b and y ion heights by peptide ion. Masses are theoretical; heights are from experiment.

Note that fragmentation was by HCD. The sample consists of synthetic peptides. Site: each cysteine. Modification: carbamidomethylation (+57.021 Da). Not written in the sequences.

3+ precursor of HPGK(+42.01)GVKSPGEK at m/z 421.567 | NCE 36
[147.113,42](y1+) [215.618,9](y4++)
[231.627,7](b4++) [235.119,69](b2+)
[260.137,3](b5++) [276.155,14](y2+)
[333.177,27](y3+) [401.227,2](y8++)
[417.235,6](b8++) [430.230,100](y4+)
[462.246,6](b4+) [486.280,9](y9++)
[514.790,17](y10++) [517.262,51](y5+)
[519.267,18](b5+) [563.317,36](y11++)
[618.336,15](b6+) [645.357,21](y6+)
[744.425,5](y7+) [746.431,2](b7+)
[801.446,24](y8+) [833.463,2](b8+)
[971.552,4](y9+) [1028.573,13](y10+)

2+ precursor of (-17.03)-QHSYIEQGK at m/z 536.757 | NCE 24
[147.113,7](y1+) [204.134,22](y2+)
[249.098,100](b2+) [250.100,7](b4++)
[332.193,25](y3+) [336.130,47](b3+)
[461.235,66](y4+) [481.241,2](y8++)
[499.194,42](b4+) [574.320,57](y5+)
[612.278,34](b5+) [737.383,28](y6+)
[741.320,15](b6+) [824.415,62](y7+)
[869.379,7](b7+) [926.400,4](b8+)

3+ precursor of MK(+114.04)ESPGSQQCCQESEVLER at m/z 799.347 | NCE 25
[175.119,19](y1+) [304.162,36](y2+)
[374.186,23](b2+) [416.187,10](b7++)
[417.246,72](y3+) [480.216,11](b8++)
[503.228,31](b3+) [516.314,37](y4+)
[544.245,25](b9++) [590.260,68](b4+)
[624.261,28](b10++) [645.357,34](y5+)
[655.279,40](y10++) [719.308,13](y11++)
[732.389,92](y6+) [768.305,12](b12++)
[831.367,32](b7+) [832.827,20](b13++)
[855.365,11](y14++) [861.431,95](y7+)
[903.891,100](y15++) [947.407,18](y16++)
[959.425,45](b8+) [989.490,57](y8+)
[1087.484,33](b9+) [1149.521,69](y9+)
[1247.514,16](b10+) [1309.551,69](y10+)

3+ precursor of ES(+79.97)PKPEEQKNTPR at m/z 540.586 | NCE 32
[175.119,3](y1+) [272.172,14](y2+)
[297.048,4](b2+) [308.182,14](y5++)
[372.212,15](y6++) [373.219,19](y3+)
[436.733,7](y7++) [487.262,94](y4+)
[501.254,7](y8++) [549.781,100](y9++)
[613.828,9](y10++) [615.357,31](y5+)
[662.354,11](y11++) [743.416,4](y6+)
[872.458,4](y7+) [1001.501,1](y8+)
[1098.554,8](y9+)

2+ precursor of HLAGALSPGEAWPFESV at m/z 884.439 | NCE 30
[118.086,6](y1+) [205.118,7](y2+)
[251.150,7](b2+) [334.161,7](y3+)
[450.246,9](b5+) [467.243,3](b10++)
[502.762,3](b11++) [563.330,19](b6+)
[578.282,100](y5+) [595.801,3](b12++)
[644.328,4](b13++) [650.362,42](b7+)
[764.361,16](y6+) [933.479,15](b10+)
[1004.516,46](b11+) [1118.515,9](y10+)
[1190.595,97](b12+)

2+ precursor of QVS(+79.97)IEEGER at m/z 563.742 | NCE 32
[175.119,16](y1+) [228.134,7](b2+)
[304.162,2](y2+) [361.183,29](y3+)
[395.133,2](b3+) [490.226,45](y4+)
[619.268,100](y5+) [732.352,16](y6+)
[899.351,14](y7+)

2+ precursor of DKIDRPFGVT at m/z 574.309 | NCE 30
[120.066,46](y1+) [219.134,8](y2+)
[244.129,44](b2+) [314.674,1](b5++)
[357.213,21](b3+) [436.735,6](b7++)
[465.246,17](b8++) [472.240,7](b4+)
[514.780,78](b9++) [516.795,34](y9++)
[520.277,7](y5+) [628.341,13](b5+)
[676.378,18](y6+) [725.394,2](b6+)
[791.405,69](y7+) [872.462,6](b7+)
[904.489,100](y8+) [929.484,20](b8+)
[1028.552,19](b9+)

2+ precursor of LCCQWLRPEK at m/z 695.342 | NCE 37
[147.113,21](y1+) [274.122,49](b2+)
[276.155,7](y2+) [373.208,51](y3+)
[434.153,11](b3+) [529.309,64](y4+)
[558.785,8](y8++) [562.211,6](b4+)
[622.289,1](b9++) [638.800,20](y9++)
[642.393,60](y5+) [748.291,8](b5+)
[828.473,79](y6+) [861.375,3](b6+)
[956.531,50](y7+) [1017.476,14](b7+)
[1116.562,100](y8+) [1243.571,3](b9+)
[1276.593,19](y9+)

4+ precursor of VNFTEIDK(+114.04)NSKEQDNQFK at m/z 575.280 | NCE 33
[147.113,22](y1+) [214.119,56](b2+)
[294.181,29](y2+) [361.187,5](b3+)
[422.240,4](y3+) [518.757,10](y8++)
[536.283,39](y4+) [562.273,17](y9++)
[569.948,6](y13+++) [588.288,10](b9++)
[619.294,34](y10++) [646.645,5](y15+++)
[651.310,23](y5+) [695.668,7](y16+++)
[740.363,48](y11++) [779.368,23](y6+)
[797.876,96](y12++) [854.418,100](y13++)
[908.411,40](y7+) [918.940,84](y14++)
[969.464,91](y15++) [1036.506,14](y8+)
[1123.538,14](y9+) [1237.581,15](y10+)

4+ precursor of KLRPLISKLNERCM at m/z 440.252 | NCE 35
[150.058,24](y1+) [242.186,2](b2+)
[310.089,6](y2+) [361.258,1](b6++)
[398.287,1](b3+) [404.774,5](b7++)
[411.683,4](y6++) [454.241,5](y11+++)
[466.190,14](y3+) [468.821,2](b8++)
[475.731,7](y7++) [506.274,14](y12+++)
[519.247,18](y8++) [525.363,1](b9++)
[543.969,100](y13+++) [575.789,7](y9++)
[595.233,20](y4+) [608.424,1](b5+)
[632.331,1](y10++) [680.857,7](y11++)
[709.276,44](y5+) [721.508,1](b6+)
[808.540,11](b7+) [822.360,20](y6+)
[950.455,2](y7+) [1037.487,4](y8+)

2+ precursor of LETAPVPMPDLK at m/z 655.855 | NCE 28
[147.113,2](y1+) [243.134,35](b2+)
[260.197,7](y2+) [344.182,23](b3+)
[350.689,4](y6++) [415.219,7](b4+)
[448.749,12](y8++) [472.277,18](y4+)
[484.268,1](y9++) [603.317,2](y5+)
[611.340,2](b6+) [700.370,71](y6+)
[799.438,6](y7+) [896.491,100](y8+)
[967.528,13](y9+) [1068.576,28](y10+)
[1197.618,2](y11+)

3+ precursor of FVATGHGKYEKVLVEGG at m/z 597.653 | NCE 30
[133.061,12](y2+) [247.144,30](b2+)
[262.103,6](y3+) [318.181,4](b3+)
[361.172,2](y4+) [474.256,2](y5+)
[613.309,3](b6+) [658.354,4](y12++)
[659.351,2](b12++) [686.865,6](y13++)
[701.419,4](y7+) [715.893,5](b13++)
[737.388,12](y14++) [765.427,8](b14++)
[772.907,100](y15++) [822.441,13](y16++)
[829.949,7](b15++) [830.462,8](y8+)
[993.525,4](y9+) [1178.642,4](y11+)

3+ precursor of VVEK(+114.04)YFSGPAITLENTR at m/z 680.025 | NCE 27
[175.119,2](y1+) [199.144,26](b2+)
[276.167,2](y2+) [316.672,2](y5++)
[328.187,3](b3+) [367.198,4](b5++)
[390.210,10](y3+) [423.738,2](y7++)
[507.783,12](y9++) [519.252,33](y4+)
[536.293,4](y10++) [561.285,1](b9++)
[570.325,4](b4+) [596.803,3](b10++)
[632.336,35](y5+) [653.344,2](y12++)
[703.869,2](b12++) [733.384,100](y6+)
[846.468,30](y7+) [855.944,7](y14++)
[880.456,5](b6+) [917.505,13](y8+)
[920.465,15](y15++) [967.488,5](b7+)
[970.000,4](y16++) [1014.558,11](y9+)
[1024.510,8](b8+) [1071.579,12](y10+)
[1158.611,10](y11+) [1192.600,13](b10+)
[1305.684,7](b11+) [1468.743,4](y13+)